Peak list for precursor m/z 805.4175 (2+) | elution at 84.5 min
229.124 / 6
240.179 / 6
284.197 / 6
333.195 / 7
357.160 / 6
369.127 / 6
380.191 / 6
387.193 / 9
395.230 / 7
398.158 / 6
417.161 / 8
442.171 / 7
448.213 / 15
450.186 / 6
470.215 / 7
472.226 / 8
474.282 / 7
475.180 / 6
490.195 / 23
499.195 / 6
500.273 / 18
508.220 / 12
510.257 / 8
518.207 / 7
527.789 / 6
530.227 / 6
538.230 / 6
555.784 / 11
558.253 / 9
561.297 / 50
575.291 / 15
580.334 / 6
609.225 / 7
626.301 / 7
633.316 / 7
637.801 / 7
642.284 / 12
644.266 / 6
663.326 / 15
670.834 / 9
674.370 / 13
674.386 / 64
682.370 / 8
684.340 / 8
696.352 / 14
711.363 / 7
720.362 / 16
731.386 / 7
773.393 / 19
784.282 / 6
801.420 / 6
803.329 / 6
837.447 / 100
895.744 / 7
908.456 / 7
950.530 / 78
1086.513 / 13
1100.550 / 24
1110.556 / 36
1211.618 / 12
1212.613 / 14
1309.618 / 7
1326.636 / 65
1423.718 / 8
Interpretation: GILDTC[Carbamidomethyl]IYILDASR (confidence 0.99)
Mods: carbamidomethylation on C6 | Calculated monoisotopic mass: 1608.8181 Da | Explained intensity: 60% | Backbone bonds with an ion: 9 of 13 | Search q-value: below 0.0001 | Neutral mass: 1608.820 Da | Residues whose order the peaks leave open: G1-I2, D11-R14
Peak identities: y4+ (448.213); y5+ (561.297); y6+ (674.386); y7+ (837.447); y8+ (950.530); y9+ (1110.556); y9++ (555.784); y10+ (1211.618); y11+ (1326.636); y12++ (720.362); b3+ (284.197); b5+ (500.273); b7+ (773.393); y11-NH3+ (1309.618); y12-H2O++ (711.363); b6-H2O+ (642.284); LDTC[Carbamidomethyl] internal (490.195); TC[Carbamidomethyl]IY internal (538.230); y10+ isotope (1212.613)

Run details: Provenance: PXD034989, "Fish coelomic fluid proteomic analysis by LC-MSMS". The proteins had been digested by trypsin. The spectra were recorded on timsTOF Pro.